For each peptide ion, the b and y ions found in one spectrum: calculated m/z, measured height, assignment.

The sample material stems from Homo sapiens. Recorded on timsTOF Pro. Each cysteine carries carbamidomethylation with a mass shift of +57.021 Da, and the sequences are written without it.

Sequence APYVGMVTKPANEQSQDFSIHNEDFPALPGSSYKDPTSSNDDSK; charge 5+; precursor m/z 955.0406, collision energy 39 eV
332.160 416 b3+
431.229 714 b4+
488.250 606 b5+
558.299 666 b11++
578.242 321 y5+
597.268 999 y11++
615.321 595 b12++
619.291 559 b6+
665.274 345 y6+
678.799 250 y12++
679.842 440 b13++
718.359 297 b7+
743.872 571 b14++
752.306 274 y7+
819.407 392 b8+
842.868 606 y16++
947.502 131 b9+
950.406 428 y9+
983.455 476 y19++
1025.981 928 b19++
1056.990 666 y20++
1065.433 571 y10+
1082.523 392 b20++
1179.024 321 y22++
1236.046 619 y23++
1304.575 297 y24++
1330.108 143 b24++
1487.687 119 b27++

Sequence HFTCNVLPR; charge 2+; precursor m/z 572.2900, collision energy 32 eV
272.172 408 y2+
285.135 982 b2+
385.256 375 y3+
386.182 366 b3+
484.324 458 y4+
546.213 308 b4+
598.367 92 y5+
660.256 441 b5+
758.398 133 y6+
759.324 83 b6+
859.445 999 y7+
872.408 325 b7+
1006.514 500 y8+

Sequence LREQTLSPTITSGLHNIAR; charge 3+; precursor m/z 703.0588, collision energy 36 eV
246.156 533 y2+
270.192 341 b2+
305.675 999 y5++
362.217 674 y6++
371.216 375 b6++
414.732 441 b7++
434.243 708 y8++
463.259 616 b8++
473.283 283 y4+
484.767 616 y9++
513.783 258 b9++
527.294 358 b4+
541.309 591 y10++
570.325 325 b10++
591.833 341 y11++
610.342 591 y5+
620.848 466 b11++
628.341 433 b5+
640.359 183 y12++
664.364 241 b12++
723.426 325 y6+
741.425 475 b6+
780.448 325 y7+
828.457 83 b7+
867.480 782 y8+
874.968 100 b16++
931.510 300 b17++
968.527 408 y9+
1026.558 333 b9+
1139.642 266 b10+
1279.712 308 y12+

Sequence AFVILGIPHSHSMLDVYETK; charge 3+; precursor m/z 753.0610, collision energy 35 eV
219.113 956 b2+
248.160 999 y2+
318.181 250 b3+
377.203 630 y3+
431.265 782 b4+
540.266 836 y4+
544.349 402 b5+
601.371 119 b6+
639.335 402 y5+
655.308 554 y11++
723.838 315 y12++
754.362 315 y6+
772.364 956 y13++
809.924 445 b15++
828.906 467 y14++
857.417 803 y15++
913.959 717 y16++
970.501 630 y17++
1020.035 640 y18++
1056.035 119 b19++

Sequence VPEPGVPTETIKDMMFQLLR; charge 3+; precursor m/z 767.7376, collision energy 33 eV
326.171 96 b3+
401.287 339 y3+
423.224 243 b4+
480.245 330 b5+
529.346 96 y4+
579.314 174 b6+
591.312 408 y9++
647.854 408 y10++
676.414 96 y5+
682.359 469 b13++
698.378 460 y11++
747.879 252 b14++
762.899 391 y12++
777.414 87 b8+
807.455 87 y6+
813.399 269 b15++
861.950 573 y14++
906.457 374 b9+
911.484 209 y15++
938.495 348 y7+
939.994 295 y16++
988.521 999 y17++
1007.504 217 b10+
1007.505 87 b18++
1053.042 96 y18++
1053.522 356 y8+
1101.568 295 y19++
1181.617 695 y9+
1395.749 191 y11+

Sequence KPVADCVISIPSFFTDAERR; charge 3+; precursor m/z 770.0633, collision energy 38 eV
226.155 409 b2+
266.154 653 y4++
325.223 511 b3+
331.220 456 y2+
396.261 228 b4+
447.725 480 y7++
485.755 425 b9++
511.287 677 b5+
531.300 370 y4+
564.775 708 y9++
613.302 999 y10++
646.327 354 y5+
669.844 94 y11++
671.318 614 b6+
713.360 393 y12++
747.374 181 y6+
769.902 535 y13++
770.387 456 b7+
781.408 322 b14++
819.436 189 y14++
883.471 165 b8+
894.443 205 y7+
899.451 496 y15++
956.965 724 y16++
989.485 79 b18++
992.483 496 y17++
1042.017 551 y18++
1067.536 629 b19++
1083.587 566 b10+
1090.544 535 y19++
1225.596 362 y10+

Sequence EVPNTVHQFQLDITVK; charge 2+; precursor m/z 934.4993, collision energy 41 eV
460.313 454 y4+
541.262 218 b5+
575.340 509 y5+
640.330 599 b6+
688.424 436 y6+
777.389 999 b7+
816.483 527 y7+

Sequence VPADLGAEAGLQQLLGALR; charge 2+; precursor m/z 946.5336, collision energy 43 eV
268.166 186 b3+
288.203 381 y2+
359.240 85 y3+
383.193 483 b4+
416.262 525 y4+
496.277 855 b5+
529.346 635 y5+
553.298 398 b6+
624.335 999 b7+
642.430 415 y6+
753.378 508 b8+
770.488 508 y7+
824.415 669 b9+
881.436 102 b10+
898.547 872 y8+
994.520 719 b11+
1011.631 322 y9+
1068.652 85 y10+
1122.579 237 b12+
1139.690 203 y11+
1250.638 457 b13+
1268.732 347 y12+
1339.769 85 y13+
1363.722 102 b14+
1396.791 85 y14+
1476.806 195 b15+
1509.875 229 y15+

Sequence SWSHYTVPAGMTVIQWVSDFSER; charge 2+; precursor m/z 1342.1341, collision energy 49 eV
498.210 250 b4+
661.273 275 b5+
740.321 275 y6+
762.321 275 b6+
861.389 999 b7+